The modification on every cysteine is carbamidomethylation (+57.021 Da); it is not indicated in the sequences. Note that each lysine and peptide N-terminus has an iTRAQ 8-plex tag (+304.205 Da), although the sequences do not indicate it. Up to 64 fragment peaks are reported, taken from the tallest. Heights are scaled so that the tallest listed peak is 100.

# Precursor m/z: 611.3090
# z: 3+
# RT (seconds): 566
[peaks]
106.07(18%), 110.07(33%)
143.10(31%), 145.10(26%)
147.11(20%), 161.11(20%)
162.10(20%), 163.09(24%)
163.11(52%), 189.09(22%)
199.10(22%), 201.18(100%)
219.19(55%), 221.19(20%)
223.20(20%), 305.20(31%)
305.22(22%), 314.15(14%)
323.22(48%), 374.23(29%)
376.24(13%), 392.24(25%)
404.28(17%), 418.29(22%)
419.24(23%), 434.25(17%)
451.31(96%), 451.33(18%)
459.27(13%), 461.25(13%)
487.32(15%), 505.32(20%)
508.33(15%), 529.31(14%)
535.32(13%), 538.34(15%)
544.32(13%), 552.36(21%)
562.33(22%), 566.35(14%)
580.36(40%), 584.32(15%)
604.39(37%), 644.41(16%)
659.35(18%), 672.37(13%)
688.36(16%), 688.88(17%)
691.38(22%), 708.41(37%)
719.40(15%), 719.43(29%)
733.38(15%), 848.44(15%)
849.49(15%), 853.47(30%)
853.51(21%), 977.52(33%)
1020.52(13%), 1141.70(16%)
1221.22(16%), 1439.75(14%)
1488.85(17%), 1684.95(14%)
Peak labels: 451.31 = y1 | 580.36 = y2 | 708.41 = y3 | 604.39 = b3 | 977.52 = b6 | 719.43 = b4 | 392.24 = b1 | 419.24 = y4-18^2 | 691.38 = y3-17 | 562.33 = y2-18 | 505.32 = b2 | 848.44 = b5 | 487.32 = b2-18
Best candidate: SLVDEEM[Oxidation]QEK
Confidence in the match: secure, 99%
Precursor mass error: -24.1 ppm | Share of listed intensity explained: 27% | Order taken from the database: none

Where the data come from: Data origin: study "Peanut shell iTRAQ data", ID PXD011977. The material is from Arachis hypogaea. Conditions of this sample: run type: fraction series; material: shell; extract: high-pH reversed-phase peptide fraction; itraq channels: mixed treatment conditions. The proteins had been digested by trypsin. The instrument used was TripleTOF 5600.